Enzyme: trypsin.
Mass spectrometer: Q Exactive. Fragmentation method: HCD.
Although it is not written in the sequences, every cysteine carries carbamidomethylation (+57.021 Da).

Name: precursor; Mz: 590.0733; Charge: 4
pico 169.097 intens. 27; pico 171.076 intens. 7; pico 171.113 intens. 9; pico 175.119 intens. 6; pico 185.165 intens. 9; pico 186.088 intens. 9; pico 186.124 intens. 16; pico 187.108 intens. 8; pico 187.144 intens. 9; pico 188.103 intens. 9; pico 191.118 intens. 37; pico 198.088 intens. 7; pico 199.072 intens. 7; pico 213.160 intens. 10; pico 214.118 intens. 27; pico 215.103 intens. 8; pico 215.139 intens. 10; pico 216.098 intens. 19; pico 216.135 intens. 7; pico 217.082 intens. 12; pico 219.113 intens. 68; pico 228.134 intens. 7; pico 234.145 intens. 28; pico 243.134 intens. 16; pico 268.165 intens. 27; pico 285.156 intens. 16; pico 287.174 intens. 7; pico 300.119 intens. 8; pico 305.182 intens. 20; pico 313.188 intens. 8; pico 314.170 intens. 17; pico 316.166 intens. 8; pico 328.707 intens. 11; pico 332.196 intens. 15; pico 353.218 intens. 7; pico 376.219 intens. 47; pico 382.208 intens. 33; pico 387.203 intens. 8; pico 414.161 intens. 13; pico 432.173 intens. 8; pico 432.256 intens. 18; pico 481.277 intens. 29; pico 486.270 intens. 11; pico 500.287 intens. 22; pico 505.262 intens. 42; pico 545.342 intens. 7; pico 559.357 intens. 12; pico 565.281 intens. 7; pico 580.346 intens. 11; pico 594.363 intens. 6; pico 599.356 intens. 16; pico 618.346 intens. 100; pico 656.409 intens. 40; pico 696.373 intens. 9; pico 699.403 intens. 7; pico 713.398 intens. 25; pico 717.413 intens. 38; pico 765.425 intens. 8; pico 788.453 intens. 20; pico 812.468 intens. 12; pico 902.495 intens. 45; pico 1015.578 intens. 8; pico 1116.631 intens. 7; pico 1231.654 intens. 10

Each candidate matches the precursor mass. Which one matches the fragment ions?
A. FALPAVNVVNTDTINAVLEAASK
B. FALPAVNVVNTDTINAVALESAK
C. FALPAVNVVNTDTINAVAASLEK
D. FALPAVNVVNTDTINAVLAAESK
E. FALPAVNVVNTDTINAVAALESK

Pick A, FALPAVNVVNTDTINAVLEAASK. Matched ions (b and y): 17 for A, 14 for B, 13 for C, 15 for D and 14 for E.

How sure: near certain
Fragment ions: 169.097: internal-PA; 171.113: internal-AV; 185.165: internal-VL-CO; 186.088: internal-NA; 186.124: internal-VN-CO; 187.144: internal-TI-CO; 188.103: internal-NT-CO; 191.118: a2; 198.088: internal-NT-H2O; 199.072: internal-TD-H2O; 213.160: internal-VL; 214.118: internal-VN; 215.139: internal-TI; 216.098: internal-NT; 216.135: y2-H2O; 217.082: internal-TD; 219.113: b2; 228.134: internal-IN; 234.145: y2; 243.134: internal-LE; 268.165: internal-PAV; 285.156: internal-AVN; 287.174: y3-H2O; 305.182: y3; 313.188: internal-VNV; 314.170: internal-LEA; 332.196: b3; 353.218: internal-ALPA; 376.219: y4; 382.208: internal-PAVN; 432.173: internal-NTDT; 481.277: internal-PAVNV; 500.287: b5; 505.262: y5; 580.346: internal-PAVNVV; 599.356: b6; 618.346: y6; 696.373: b7-NH3; 699.403: y7-H2O; 713.398: b7; 717.413: y7; 788.453: y8; 812.468: b8; 902.495: y9; 1015.578: y10; 1116.631: y11; 1231.654: y12